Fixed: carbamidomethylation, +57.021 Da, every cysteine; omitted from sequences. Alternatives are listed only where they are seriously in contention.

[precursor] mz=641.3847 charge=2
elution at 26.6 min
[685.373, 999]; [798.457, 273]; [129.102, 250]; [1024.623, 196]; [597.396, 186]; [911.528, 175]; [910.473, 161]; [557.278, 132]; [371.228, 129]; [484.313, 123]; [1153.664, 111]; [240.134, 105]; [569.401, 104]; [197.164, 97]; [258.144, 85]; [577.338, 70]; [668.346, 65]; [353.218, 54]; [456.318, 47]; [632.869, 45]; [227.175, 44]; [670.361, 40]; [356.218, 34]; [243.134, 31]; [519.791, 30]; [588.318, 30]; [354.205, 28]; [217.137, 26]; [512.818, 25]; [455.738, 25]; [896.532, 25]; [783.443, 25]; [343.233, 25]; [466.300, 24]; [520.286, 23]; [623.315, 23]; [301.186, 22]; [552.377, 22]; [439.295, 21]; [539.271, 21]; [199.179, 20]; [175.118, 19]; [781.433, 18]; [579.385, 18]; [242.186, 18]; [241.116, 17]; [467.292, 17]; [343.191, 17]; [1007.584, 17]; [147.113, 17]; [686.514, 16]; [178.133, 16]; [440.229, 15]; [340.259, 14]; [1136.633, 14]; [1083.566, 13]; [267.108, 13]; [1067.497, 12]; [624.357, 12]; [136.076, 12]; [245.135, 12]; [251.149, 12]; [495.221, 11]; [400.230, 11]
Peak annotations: 147.113 -> y1 | 588.318 -> y5 | 685.373 -> y6 | 343.191 -> y6^2+ | 798.457 -> y7 | 1024.623 -> y9 | 512.818 -> y9^2+ | 1153.664 -> y10 | 577.338 -> y10^2+ | 258.144 -> b2 | 371.228 -> b3 | 484.313 -> b4 | 597.396 -> b5 | 129.102 -> y1-18 | 400.230 -> y3-17 | 668.346 -> y6-17 | 781.433 -> y7-17 | 1136.633 -> y10-17 | 240.134 -> b2-18 | 241.116 -> b2-17 | 353.218 -> b3-18 | 354.205 -> b3-17 | 466.300 -> b4-18 | 579.385 -> b5-18 | 343.233 -> a3 | 456.318 -> a4 | 569.401 -> a5 | 632.869 -> parent-17^2+ | 199.179 -> int LL-28 | 227.175 -> int LL | 243.134 -> int EL | 340.259 -> int LLL | 356.218 -> int ELL | 539.271 -> int PGNNR
Ranking:
1) KELLLPGNNRK [near certain]
Modifications: none
Chemical formula: C56H100N18O16
Theoretical neutral mass: 1280.7565 Da
Precursor error: -1.3 ppm
Share of listed intensity explained: 75%
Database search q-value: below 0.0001
Protein: Intercellular adhesion molecule 1 (ICAM1, P05362)
Protein positions: 67-77
Species: Homo sapiens
Stretches of unproven order: G7-R10

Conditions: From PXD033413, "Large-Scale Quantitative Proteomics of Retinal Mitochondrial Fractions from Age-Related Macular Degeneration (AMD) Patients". Taxonomy: Homo sapiens. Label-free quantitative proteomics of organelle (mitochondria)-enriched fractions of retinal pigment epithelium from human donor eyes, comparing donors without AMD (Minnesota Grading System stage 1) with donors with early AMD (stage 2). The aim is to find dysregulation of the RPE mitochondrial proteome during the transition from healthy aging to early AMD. The digesting enzyme was trypsin. Measured on Orbitrap Fusion Lumos.